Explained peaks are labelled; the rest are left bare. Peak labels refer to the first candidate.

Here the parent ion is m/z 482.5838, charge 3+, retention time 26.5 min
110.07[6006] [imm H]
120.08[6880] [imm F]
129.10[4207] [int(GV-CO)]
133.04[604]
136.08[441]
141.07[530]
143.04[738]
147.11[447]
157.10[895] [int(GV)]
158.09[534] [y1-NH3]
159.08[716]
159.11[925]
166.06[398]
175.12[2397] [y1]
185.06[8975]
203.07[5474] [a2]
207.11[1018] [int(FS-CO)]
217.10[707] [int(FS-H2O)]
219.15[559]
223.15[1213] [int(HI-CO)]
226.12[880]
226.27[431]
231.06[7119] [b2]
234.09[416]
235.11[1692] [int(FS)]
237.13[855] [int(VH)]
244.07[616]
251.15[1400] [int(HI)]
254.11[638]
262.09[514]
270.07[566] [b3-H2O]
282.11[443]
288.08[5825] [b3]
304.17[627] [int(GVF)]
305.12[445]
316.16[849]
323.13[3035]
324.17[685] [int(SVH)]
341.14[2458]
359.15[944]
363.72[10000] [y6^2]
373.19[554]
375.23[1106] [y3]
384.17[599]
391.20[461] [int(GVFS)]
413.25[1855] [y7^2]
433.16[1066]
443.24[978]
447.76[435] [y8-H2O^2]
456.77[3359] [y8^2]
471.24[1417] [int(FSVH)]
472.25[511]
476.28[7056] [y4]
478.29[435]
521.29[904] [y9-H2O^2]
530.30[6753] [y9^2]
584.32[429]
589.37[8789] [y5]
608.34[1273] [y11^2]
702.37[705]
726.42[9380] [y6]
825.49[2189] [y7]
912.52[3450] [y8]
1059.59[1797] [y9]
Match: DN(+0.98)GVFSVHITSLR, confident, 98%
PTMs: deamidation on N2
Formula: C63H100N18O21
Error: -1.0 ppm
Matched intensity: 78%
Bonds covered: 10 of 12
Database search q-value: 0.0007
Residues the ladder does not order: D1-N2, S11-L12

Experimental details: Proteins were cut into peptides with trypsin. Data acquired on Orbitrap Exploris 480.